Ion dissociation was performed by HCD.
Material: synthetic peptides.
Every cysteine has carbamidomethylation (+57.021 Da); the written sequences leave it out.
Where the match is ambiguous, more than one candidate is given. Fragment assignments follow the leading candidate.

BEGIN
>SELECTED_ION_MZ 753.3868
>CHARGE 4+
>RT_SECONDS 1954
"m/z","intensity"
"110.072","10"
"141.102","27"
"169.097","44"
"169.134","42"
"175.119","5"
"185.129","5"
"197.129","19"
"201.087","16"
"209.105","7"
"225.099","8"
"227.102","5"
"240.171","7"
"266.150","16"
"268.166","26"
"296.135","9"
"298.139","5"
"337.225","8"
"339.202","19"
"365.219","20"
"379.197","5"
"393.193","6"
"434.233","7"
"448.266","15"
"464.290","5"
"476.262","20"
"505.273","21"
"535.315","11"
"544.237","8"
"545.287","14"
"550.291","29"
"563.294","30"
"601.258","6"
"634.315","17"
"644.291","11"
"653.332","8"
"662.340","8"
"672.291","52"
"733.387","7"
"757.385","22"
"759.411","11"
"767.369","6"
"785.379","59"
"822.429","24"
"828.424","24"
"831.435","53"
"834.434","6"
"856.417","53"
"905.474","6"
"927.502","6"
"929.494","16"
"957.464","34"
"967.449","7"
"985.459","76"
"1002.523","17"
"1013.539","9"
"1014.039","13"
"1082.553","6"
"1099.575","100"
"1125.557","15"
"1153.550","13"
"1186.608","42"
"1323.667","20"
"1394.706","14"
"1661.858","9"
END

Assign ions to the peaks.
175.119 = y1 +R, 434.233 = y4 +ATS, 505.273 = y5 +A, 634.315 = y6 +E, 733.387 = y7 +V, 834.434 = y8 +T, 905.474 = y9 +A, 1002.523 = y10 +P, 1099.575 = y11 +P, 550.291 = y11^2+, 1186.608 = y12 +S, 1323.667 = y13 +H, 662.340 = y13^2+, 1394.706 = y14 +A, 1661.858 = y17 +PAV, 831.435 = y17^2+, 929.494 = y19^2+ +PV, 1013.539 = y21^2+ +PA, 544.237 = b4, 601.258 = b5 +G, 672.291 = b6 +A, 785.379 = b7 +L, 393.193 = b7^2+, 856.417 = b8 +A, 985.459 = b9 +E, 1153.550 = b11 +PA, 1082.553 = y11-NH3, 653.332 = y13-H2O^2+, 822.429 = y17-H2O^2+, 767.369 = b7-H2O, 967.449 = b9-H2O, 757.385 = a7, 828.424 = a8, 957.464 = a9, 1125.557 = a11, 141.102 = internal-PA-CO, 169.097 = internal-PA, 169.134 = internal-PV-CO, 185.129 = internal-AL, 197.129 = internal-PV, 201.087 = internal-AE, 209.105 = internal-AH, 225.099 = internal-HS, 227.102 = internal-EP, 266.150 = internal-PAP, 268.166 = internal-APV, 296.135 = internal-AHS, 298.139 = internal-AEP, 339.202 = internal-PAVA, 365.219 = internal-PAPV, 464.290 = internal-PVPAV, 476.262 = internal-PAVAH, 563.294 = internal-PAVAHS, 110.072 = immonium H, 1014.039 = y21^2+ isotope

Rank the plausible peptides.
EREEGALAEPAPVPAVAHSPPATVEAATSR
Est. probability: 99%

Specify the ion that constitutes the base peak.
m/z 1099.575 represents y11, namely the last 11 residues (PPATVEAATSR), charge 1+.

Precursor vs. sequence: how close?
Theoretical m/z = 753.3862, thus error = +0.8 ppm.

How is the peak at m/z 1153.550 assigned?
At m/z 1153.550: b11, corresponding to the first 11 residues (EREEGALAEPA), charge 1+.

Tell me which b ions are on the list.
b4, b5, b6, b7, b8, b9 and b11.